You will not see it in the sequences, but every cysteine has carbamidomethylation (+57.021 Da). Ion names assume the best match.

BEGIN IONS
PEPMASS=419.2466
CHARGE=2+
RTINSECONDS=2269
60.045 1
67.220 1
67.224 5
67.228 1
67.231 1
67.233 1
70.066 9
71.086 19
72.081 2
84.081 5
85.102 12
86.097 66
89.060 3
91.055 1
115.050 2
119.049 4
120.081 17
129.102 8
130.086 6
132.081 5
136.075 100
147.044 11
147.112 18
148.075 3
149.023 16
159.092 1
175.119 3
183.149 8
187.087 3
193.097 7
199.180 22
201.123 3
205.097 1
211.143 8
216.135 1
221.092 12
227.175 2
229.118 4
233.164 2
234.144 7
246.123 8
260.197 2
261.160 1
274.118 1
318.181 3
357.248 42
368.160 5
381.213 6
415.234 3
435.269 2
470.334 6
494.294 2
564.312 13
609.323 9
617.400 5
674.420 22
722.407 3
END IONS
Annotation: 70.066 -> imm(P), 84.081 -> imm(K-NH3), 86.097 -> imm(L/I), 120.081 -> imm(F), 129.102 -> y1-H2O, 130.086 -> y1-NH3, 136.075 -> imm(Y), 147.112 -> y1, 183.149 -> int LP-CO, 193.097 -> a2, 205.097 -> int GF, 211.143 -> int LP, 221.092 -> b2, 233.164 -> int FL-CO, 260.197 -> y2, 261.160 -> int FL, 318.181 -> int GFL, 357.248 -> y3, 368.160 -> b3, 415.234 -> int GFLP, 470.334 -> y4, 617.400 -> y5, 674.420 -> y6
Interpretation: YGFLPIK, high, 99%
Molecular formula: C43H64N8O9
Calculated monoisotopic mass: 836.4796 Da
Precursor mass error: -1.2 ppm
Share of listed intensity explained: 67%
Bonds covered: 6 of 6
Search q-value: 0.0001
Organism: Nezara viridula
Order not fixed by the main ion series: none

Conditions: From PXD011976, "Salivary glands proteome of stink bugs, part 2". The sample was prepared from Nezara viridula. Sample conditions: material: salivary glands; sex and stage: mature female; extract: soluble protein extract, trypsin digest. Digest: trypsin. Instrument: Q Exactive Plus.